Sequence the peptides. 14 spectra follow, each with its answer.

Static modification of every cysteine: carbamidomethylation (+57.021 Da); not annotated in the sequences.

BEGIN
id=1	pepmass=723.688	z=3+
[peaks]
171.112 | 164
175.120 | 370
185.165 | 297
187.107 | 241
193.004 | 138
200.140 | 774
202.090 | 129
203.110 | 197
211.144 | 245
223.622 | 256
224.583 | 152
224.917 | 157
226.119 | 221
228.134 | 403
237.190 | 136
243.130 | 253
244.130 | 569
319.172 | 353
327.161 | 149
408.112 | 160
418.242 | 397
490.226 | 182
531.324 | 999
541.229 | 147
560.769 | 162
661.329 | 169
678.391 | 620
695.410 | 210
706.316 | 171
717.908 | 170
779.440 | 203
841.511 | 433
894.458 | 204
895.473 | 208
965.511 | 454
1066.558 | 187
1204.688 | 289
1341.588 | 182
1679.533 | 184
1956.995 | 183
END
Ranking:
  NLAM(ox)KVEDGETADTFIVSGR | 0.99
Chemical formula: C91H149N25O34S
Theoretical neutral mass: 2168.0419 Da
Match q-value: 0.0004
Neutral mass: 2168.042 Da
Assignments: 175.120: y1 | 319.172: y3 | 418.242: y4 | 531.324: y5 | 678.391: y6 | 779.440: y7 | 894.458: y8 | 965.511: y9 | 1066.558: y10 | 228.134: b2 | 200.140: a2 | 187.107: int VS | 226.119: int VSG-H2O | 244.130: int VSG

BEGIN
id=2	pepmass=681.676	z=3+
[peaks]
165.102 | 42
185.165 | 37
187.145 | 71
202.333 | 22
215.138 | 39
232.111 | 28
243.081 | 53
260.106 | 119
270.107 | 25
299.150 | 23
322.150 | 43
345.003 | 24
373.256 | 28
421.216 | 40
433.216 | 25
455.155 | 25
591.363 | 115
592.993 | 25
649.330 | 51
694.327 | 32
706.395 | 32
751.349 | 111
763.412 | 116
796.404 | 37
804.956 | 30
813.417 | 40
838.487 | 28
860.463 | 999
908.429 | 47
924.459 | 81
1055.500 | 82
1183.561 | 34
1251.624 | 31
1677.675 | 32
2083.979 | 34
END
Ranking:
  VCPSHVLDFQPGDAFVVR | 0.90
Chemical formula: C92H139N25O26S
Theoretical neutral mass: 2042.0044 Da
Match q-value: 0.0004
Neutral mass: 2042.006 Da
Assignments: 373.256: y3 | 591.363: y5 | 706.395: y6 | 763.412: y7 | 860.463: y8 | 260.106: b2 | 908.429: b8 | 1055.500: b9 | 1183.561: b10 | 232.111: a2 | 270.107: int PGD | 322.150: int PSH | 649.330: int PSHVLD

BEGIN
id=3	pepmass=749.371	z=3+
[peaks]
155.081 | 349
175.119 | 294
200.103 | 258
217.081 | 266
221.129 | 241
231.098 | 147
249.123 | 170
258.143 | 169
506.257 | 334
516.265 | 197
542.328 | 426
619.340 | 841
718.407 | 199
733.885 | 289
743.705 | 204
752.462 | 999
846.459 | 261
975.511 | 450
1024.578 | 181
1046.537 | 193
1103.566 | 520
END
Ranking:
  QATTSEYKAYQEQVLSNSAK | 0.90
Chemical formula: C96H152N26O36
Theoretical neutral mass: 2245.0863 Da
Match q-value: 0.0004
Neutral mass: 2245.091 Da
Assignments: 506.257: y5 | 619.340: y6 | 718.407: y7 | 846.459: y8 | 975.511: y9 | 1103.566: y10 | 200.103: b2 | 743.705: precursor-NH3+++ | 217.081: int SE

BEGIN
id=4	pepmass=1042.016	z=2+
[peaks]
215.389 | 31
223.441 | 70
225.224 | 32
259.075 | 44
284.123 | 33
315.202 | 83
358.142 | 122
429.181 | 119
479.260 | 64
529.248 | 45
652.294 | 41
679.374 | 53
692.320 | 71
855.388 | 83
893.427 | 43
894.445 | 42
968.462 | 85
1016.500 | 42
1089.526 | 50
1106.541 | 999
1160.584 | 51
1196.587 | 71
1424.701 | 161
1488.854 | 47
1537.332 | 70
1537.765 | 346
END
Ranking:
  EM(ox)VAVLDLDILYYPCPR | 0.90
Chemical formula: C94H147N21O28S2
Theoretical neutral mass: 2082.0166 Da
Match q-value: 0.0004
Neutral mass: 2082.017 Da
Assignments: 529.248: y4 | 692.320: y5 | 855.388: y6 | 968.462: y7 | 1196.587: y9 | 1424.701: y11 | 1537.765: y12 | 259.075: b2-H2O | 358.142: b3-H2O | 429.181: b4-H2O

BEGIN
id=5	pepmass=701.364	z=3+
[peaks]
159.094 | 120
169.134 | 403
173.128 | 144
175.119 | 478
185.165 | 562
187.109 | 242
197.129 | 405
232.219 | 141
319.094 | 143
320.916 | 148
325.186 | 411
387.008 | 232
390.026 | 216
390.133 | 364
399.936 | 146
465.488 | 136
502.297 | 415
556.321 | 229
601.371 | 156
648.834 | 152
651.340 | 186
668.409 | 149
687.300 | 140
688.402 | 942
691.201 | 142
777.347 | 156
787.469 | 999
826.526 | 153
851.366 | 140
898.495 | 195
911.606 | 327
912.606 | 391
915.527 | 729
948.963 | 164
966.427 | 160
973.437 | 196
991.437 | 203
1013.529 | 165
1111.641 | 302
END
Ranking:
  DVKDYPDGTPVQVSVDVIR | 0.90
Chemical formula: C92H148N24O32
Theoretical neutral mass: 2101.0691 Da
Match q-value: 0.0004
Neutral mass: 2101.070 Da
Assignments: 175.119: y1 | 502.297: y4 | 601.371: y5 | 688.402: y6 | 787.469: y7 | 915.527: y8 | 1111.641: y10 | 556.321: y10++ | 991.437: b9 | 898.495: y8-NH3 | 325.186: b3-H2O | 973.437: b9-H2O | 187.109: a2 | 169.134: int PV-CO | 197.129: int PV

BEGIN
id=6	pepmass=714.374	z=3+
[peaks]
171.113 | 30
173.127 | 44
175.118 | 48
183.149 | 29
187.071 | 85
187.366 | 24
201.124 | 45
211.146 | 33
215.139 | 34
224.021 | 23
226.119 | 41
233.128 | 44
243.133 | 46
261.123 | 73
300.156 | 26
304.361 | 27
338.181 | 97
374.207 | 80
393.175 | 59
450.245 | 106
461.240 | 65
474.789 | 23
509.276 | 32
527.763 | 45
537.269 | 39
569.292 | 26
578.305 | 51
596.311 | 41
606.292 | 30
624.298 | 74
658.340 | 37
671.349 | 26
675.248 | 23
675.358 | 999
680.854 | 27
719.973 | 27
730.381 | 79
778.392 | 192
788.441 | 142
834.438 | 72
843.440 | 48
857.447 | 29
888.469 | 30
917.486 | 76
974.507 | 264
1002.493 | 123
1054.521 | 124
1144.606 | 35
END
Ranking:
  IGNIYGGLNGKFESLATQMK | 0.90
Chemical formula: C95H153N25O29S
Theoretical neutral mass: 2140.0987 Da
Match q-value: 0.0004
Protein's organism: Arabidopsis thaliana
Neutral mass: 2140.100 Da
Assignments: 578.305: y5 | 1054.521: y9 | 527.763: y9++ | 171.113: b2 | 675.358: b7 | 788.441: b8 | 261.123: y2-NH3

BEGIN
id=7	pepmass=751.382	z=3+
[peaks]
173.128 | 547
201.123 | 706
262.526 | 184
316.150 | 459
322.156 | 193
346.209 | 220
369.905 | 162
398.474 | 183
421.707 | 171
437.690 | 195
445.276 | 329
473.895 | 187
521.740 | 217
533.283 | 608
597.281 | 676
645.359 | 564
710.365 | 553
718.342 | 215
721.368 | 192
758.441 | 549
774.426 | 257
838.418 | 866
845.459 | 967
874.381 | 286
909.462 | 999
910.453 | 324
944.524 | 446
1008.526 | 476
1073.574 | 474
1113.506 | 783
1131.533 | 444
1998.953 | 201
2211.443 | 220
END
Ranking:
  DSGKTEQQVSALVAQIFQM(ox)R | 0.90
Chemical formula: C95H158N28O33S
Theoretical neutral mass: 2251.1267 Da
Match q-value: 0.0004
Neutral mass: 2251.124 Da
Assignments: 322.156: y2 | 597.281: y4 | 710.365: y5 | 838.418: y6 | 909.462: y7 | 1008.526: y8 | 874.381: b8 | 437.690: b8++ | 1131.533: b11 | 533.283: y4-CH4SO | 774.426: y6-CH4SO | 845.459: y7-CH4SO | 521.740: b10-H2O++ | 1113.506: b11-H2O

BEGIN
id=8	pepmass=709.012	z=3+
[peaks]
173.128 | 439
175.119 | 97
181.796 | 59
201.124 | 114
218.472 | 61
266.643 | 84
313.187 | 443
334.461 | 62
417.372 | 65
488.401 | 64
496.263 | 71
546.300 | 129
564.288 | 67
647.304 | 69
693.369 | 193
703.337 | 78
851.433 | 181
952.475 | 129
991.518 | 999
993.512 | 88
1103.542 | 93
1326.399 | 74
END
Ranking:
  TVSSGISGASYYTGTFSAVNR | 0.90
Chemical formula: C92H141N25O33
Theoretical neutral mass: 2124.0124 Da
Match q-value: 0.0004
Neutral mass: 2124.014 Da
Assignments: 175.119: y1 | 546.300: y5 | 693.369: y6 | 851.433: y8 | 952.475: y9 | 201.124: b2 | 173.128: a2 | 703.337: precursor-NH3+++

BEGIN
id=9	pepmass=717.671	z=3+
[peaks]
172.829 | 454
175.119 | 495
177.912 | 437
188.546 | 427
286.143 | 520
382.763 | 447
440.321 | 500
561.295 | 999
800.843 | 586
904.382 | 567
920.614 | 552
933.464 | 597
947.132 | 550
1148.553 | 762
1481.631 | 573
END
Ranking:
  SCENKADVVSQDEKESGLR | 0.90
Chemical formula: C85H143N27O36S
Theoretical neutral mass: 2149.9910 Da
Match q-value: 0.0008
Neutral mass: 2149.991 Da
Assignments: 175.119: y1 | 561.295: y5 | 933.464: y8 | 1148.553: y10 | 904.382: b8

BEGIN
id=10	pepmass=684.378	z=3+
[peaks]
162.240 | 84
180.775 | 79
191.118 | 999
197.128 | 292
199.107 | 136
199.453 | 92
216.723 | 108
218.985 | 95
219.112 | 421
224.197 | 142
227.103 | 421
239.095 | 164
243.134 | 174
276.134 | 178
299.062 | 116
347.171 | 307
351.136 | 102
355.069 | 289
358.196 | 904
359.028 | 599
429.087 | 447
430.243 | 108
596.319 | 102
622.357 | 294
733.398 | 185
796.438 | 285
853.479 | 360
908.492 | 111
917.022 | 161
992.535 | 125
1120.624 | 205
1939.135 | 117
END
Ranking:
  AFQLDASVVKELQAKFGSI | 0.90
Chemical formula: C94H151N23O28
Theoretical neutral mass: 2050.1099 Da
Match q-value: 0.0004
Neutral mass: 2050.112 Da
Assignments: 622.357: y6 | 992.535: y9 | 1120.624: y10 | 796.438: y15++ | 219.112: b2 | 347.171: b3 | 908.492: b17-NH3++ | 191.118: a2

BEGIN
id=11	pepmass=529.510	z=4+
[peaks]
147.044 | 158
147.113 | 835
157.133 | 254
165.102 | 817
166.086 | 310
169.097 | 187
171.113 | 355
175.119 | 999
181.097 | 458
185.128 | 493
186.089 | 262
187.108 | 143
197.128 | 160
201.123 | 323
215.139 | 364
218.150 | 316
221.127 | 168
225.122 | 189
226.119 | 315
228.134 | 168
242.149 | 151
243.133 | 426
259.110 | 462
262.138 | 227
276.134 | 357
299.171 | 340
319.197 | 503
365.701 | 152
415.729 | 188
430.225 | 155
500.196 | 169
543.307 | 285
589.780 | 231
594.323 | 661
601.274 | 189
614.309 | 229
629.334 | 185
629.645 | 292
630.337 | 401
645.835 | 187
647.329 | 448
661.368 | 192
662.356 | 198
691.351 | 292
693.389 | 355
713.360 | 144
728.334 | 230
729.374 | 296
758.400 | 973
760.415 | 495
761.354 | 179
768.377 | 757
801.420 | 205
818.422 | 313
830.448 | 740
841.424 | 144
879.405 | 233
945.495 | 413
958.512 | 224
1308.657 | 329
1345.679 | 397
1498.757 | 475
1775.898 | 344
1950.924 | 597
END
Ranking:
  FQGM(ox)HGQQQVQHVFQTAK | 0.99
Chemical formula: C92H139N29O27S
Theoretical neutral mass: 2114.0116 Da
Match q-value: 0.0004
Protein's organism: Arabidopsis thaliana
Neutral mass: 2114.011 Da
Assignments: 147.113: y1 | 218.150: y2 | 319.197: y3 | 594.323: y5 | 693.389: y6 | 830.448: y7 | 415.729: y7++ | 958.512: y8 | 818.422: y14++ | 276.134: b2 | 761.354: b13++ | 201.123: y2-NH3 | 430.225: y4-NH3 | 1775.898: y16-CH4SO | 259.110: b2-NH3

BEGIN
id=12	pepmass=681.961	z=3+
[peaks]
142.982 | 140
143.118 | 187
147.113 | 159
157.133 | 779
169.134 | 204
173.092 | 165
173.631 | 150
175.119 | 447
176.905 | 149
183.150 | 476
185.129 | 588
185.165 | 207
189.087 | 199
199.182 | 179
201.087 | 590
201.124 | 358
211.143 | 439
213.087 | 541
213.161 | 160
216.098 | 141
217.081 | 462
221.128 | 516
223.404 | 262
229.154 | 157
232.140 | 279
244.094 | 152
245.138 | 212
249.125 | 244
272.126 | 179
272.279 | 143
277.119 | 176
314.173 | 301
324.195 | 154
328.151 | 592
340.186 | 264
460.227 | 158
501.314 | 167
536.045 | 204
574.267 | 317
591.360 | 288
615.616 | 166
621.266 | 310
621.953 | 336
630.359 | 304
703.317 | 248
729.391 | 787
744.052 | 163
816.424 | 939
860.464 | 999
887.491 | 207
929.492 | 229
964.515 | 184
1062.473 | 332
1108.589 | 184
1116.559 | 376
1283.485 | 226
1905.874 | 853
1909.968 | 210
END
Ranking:
  TFNVFEEDPDFENNNGR | 0.90
Chemical formula: C88H122N24O33
Theoretical neutral mass: 2042.8606 Da
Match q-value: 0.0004
Neutral mass: 2042.861 Da
Assignments: 175.119: y1 | 232.140: y2 | 460.227: y4 | 574.267: y5 | 703.317: y6 | 1062.473: y9 | 249.125: b2 | 221.128: a2

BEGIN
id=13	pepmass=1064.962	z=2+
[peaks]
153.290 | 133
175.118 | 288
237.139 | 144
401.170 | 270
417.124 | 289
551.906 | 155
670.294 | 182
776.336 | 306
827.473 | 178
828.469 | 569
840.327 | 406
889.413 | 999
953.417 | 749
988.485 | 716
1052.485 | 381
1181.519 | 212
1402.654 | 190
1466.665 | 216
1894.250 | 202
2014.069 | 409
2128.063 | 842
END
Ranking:
  VGEDDFGDELVLM(ox)M(ox)NQER | 0.90
Chemical formula: C87H137N23O35S2
Theoretical neutral mass: 2127.9089 Da
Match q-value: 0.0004
Neutral mass: 2127.909 Da
Assignments: 175.118: y1 | 840.327: y6 | 953.417: y7 | 1052.485: y8 | 1466.665: y12 | 401.170: b4 | 776.336: y6-CH4SO | 889.413: y7-CH4SO | 988.485: y8-CH4SO | 1402.654: y12-CH4SO | 417.124: int GEDD

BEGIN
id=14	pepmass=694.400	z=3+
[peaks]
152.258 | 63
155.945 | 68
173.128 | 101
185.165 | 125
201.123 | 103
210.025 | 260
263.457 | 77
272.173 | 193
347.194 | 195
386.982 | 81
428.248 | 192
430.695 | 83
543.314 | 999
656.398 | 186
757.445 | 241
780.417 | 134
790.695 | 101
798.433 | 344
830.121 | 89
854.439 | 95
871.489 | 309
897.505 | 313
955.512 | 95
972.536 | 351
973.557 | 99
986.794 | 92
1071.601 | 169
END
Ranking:
  LSGGLLQEVIVTNTLPVAEK | 0.99
Chemical formula: C93H161N23O30
Theoretical neutral mass: 2080.1780 Da
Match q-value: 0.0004
Neutral mass: 2080.178 Da
Assignments: 347.194: y3 | 543.314: y5 | 656.398: y6 | 757.445: y7 | 871.489: y8 | 972.536: y9 | 1071.601: y10 | 201.123: b2 | 428.248: b5 | 798.433: b8 | 897.505: b9 | 955.512: y9-NH3 | 173.128: a2

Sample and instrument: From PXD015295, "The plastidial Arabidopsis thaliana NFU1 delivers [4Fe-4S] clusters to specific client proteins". The origin of the sample is Arabidopsis thaliana. Conditions of this sample: material: seedlings; time: 14 days; extract: anti-GFP co-immunoprecipitate. The protease here was trypsin. Spectra were acquired on Q Exactive. These are deconvoluted peaks, so an ion of higher charge, the precursor included, can appear at its 1+ m/z.